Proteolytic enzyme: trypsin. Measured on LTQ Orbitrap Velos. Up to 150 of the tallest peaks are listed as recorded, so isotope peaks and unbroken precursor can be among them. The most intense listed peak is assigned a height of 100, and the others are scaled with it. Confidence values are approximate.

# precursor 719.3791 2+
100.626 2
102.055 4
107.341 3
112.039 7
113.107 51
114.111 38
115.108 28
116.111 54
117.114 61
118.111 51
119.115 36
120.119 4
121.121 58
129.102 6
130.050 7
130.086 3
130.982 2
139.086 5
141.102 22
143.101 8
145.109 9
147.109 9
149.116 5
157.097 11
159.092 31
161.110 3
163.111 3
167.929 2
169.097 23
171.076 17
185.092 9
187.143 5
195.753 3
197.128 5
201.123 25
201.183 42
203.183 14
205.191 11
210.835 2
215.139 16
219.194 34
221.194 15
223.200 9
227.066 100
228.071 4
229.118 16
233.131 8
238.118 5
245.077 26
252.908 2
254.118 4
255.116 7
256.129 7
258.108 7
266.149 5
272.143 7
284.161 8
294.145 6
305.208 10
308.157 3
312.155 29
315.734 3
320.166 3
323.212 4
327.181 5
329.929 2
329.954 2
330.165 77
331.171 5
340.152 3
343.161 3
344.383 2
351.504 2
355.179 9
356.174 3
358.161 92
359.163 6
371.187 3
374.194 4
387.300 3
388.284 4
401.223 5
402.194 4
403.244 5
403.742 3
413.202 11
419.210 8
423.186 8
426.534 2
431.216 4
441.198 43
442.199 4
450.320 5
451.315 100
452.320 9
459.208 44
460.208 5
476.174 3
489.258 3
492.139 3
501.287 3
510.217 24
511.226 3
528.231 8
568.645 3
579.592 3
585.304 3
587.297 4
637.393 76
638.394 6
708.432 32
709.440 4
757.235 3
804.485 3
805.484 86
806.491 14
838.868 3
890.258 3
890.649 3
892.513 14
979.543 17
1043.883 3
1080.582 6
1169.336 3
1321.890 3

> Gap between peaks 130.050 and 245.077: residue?
A residue mass of 115.027, that of aspartate (D), matches the observed gap of 115.027.

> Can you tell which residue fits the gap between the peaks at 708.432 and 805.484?
The observed gap, 97.052, agrees with the residue mass of proline (P), 97.053.

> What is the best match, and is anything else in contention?
1. [Acetyl]-SDLTSSPAWK[iTRAQ8plex]: 99%

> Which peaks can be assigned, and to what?
a(1) = 102.055 | tag reporter = 113.107 | tag reporter = 114.111 | tag reporter = 115.108 | tag reporter = 116.111 | tag reporter = 117.114 | tag reporter = 118.111 | tag reporter = 119.115 | tag reporter = 120.119 | tag reporter = 121.121 | b(1) = 130.050 | internal PA-CO = 141.102 | internal SP-CO = 157.097 | imm. W = 159.092 | internal PA = 169.097 | internal SP = 185.092 | internal LT-CO = 187.143 | internal LT-H2O = 197.128 | internal DL-CO = 201.123 | internal LT = 215.139 | b(2)-H2O = 227.066 | b(2)-H2O M+1 = 228.071 | internal DL = 229.118 | internal SPA-H2O = 238.118 | b(2) = 245.077 | internal SPA = 256.129 | a(3) = 330.165 | a(3) M+1 = 331.171 | b(3)-H2O = 340.152 | internal SSPA = 343.161 | b(3) = 358.161 | b(3) M+1 = 359.163 | b(4)-H2O = 441.198 | b(4)-H2O M+1 = 442.199 | y(1) = 451.315 | y(1) M+1 = 452.320 | b(4) = 459.208 | b(4) M+1 = 460.208 | b(5)-H2O = 528.231 | y(2) = 637.393 | y(2) M+1 = 638.394 | y(3) = 708.432 | y(3) M+1 = 709.440 | y(4) = 805.484 | y(4) M+1 = 806.491 | y(5) = 892.513 | y(6) = 979.543 | y(7) = 1080.582

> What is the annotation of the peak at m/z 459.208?
m/z 459.208 is due to b(4), that is, the first 4 residues (SDLT), charge 1+.

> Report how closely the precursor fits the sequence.
Error -1.2 ppm vs. calculated m/z 719.3800.

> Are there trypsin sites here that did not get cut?
Missed cleavages: none.